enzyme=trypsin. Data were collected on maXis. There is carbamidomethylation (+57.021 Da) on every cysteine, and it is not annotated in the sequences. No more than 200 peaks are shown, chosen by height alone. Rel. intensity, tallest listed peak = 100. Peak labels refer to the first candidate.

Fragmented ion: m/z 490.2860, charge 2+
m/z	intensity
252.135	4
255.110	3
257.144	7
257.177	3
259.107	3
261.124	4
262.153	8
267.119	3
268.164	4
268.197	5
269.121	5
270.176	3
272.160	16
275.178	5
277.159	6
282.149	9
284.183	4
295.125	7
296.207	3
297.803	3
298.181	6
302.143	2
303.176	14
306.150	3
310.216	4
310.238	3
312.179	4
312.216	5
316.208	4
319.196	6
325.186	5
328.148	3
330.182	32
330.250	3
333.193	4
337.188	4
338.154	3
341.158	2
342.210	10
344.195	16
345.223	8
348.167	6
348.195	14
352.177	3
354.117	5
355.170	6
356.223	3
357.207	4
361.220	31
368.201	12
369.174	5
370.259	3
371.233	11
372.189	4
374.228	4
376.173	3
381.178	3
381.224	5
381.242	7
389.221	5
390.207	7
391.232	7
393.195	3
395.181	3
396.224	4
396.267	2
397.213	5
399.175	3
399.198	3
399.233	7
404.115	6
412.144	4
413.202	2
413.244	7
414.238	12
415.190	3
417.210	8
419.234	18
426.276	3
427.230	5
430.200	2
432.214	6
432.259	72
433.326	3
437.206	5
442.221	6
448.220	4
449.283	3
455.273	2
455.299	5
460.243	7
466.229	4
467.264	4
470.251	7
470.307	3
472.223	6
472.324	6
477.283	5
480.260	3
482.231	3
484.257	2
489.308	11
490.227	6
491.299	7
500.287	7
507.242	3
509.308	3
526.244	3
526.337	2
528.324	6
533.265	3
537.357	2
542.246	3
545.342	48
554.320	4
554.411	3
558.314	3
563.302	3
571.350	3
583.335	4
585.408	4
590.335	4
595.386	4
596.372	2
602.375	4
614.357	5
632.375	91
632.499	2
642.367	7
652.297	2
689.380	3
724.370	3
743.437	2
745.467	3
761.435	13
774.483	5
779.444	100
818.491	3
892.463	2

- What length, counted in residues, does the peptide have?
  Length: 9 residues.

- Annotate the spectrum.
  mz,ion
262.153,y2
272.160,internal-SLA
330.182,b3-H2O
344.195,y3-NH3
348.195,b3
361.220,y3
371.233,internal-SLAV
381.224,y7-H2O++
417.210,b4-H2O
432.259,y4
545.342,y5
614.357,y6-H2O
632.375,y6
761.435,y7-H2O
779.444,y7

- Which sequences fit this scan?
  SIFSLAVSR
Reliability: 99%

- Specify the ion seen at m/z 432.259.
  The peak at m/z 432.259 is assigned to y4, which represents the last 4 residues (AVSR), charge 1+.